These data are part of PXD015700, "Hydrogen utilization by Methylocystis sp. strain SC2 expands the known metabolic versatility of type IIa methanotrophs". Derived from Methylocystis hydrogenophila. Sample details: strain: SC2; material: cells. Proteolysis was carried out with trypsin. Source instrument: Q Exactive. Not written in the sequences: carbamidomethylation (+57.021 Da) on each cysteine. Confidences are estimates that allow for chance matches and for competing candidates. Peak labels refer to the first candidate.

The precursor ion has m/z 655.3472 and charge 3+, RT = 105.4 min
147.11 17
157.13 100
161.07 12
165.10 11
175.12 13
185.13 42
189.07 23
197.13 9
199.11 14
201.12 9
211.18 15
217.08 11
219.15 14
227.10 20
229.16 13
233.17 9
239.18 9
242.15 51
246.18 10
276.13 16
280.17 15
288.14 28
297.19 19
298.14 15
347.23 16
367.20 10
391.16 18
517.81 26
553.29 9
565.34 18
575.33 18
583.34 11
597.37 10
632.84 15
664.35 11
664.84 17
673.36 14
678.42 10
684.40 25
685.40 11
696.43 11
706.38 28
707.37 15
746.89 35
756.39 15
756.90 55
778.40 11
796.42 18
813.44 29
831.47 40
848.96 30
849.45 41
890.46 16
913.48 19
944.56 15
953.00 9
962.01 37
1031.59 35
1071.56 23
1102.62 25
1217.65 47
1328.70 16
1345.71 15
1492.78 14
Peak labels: a2 = 157.13; b3 = 242.15; y11 = 1217.65; b2 = 185.13; y7 = 831.47; y13++ = 746.89; y9 = 1031.59; internal GMV = 288.14; y10 = 1102.62; y6 = 684.40; internal GM = 189.07; y14++ = 796.42; internal FQD = 391.16; y12-NH3++ = 664.84; y1 = 147.11; internal FQ = 276.13; y16++ = 890.46; y3 = 347.23; y12-NH3 = 1328.70; y8 = 944.56; y12 = 1345.71; y13 = 1492.78; y12++ = 673.36; y2-NH3 = 229.16; internal GM-CO = 161.07; y12-H2O++ = 664.35; y2 = 246.18; y5 = 597.37; internal SL = 201.12
Best hit: ALGMVFQDASLFSHLTVK, high, 99%
Modifications: none
Theoretical neutral mass: 1963.0237 Da
Cleavages seen: 15 of 17
From protein: Molybdenum ABC transporter ATP-binding protein (modC, A0ABX6EJU6)